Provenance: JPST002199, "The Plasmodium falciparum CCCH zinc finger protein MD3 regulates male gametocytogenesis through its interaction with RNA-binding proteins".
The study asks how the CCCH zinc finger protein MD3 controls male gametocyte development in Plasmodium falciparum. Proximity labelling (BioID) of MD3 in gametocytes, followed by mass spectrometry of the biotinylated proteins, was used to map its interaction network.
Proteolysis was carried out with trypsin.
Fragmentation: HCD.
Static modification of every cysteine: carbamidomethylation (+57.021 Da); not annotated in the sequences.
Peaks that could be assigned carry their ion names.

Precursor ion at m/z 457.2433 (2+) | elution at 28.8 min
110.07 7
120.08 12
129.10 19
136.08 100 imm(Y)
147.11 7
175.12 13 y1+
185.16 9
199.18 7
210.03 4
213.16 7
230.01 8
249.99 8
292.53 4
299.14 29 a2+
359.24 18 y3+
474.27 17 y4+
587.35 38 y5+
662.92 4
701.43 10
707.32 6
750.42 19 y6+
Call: YYIDIAR (99%)
Matched intensity: 68%
Backbone bonds with an ion: 5 of 6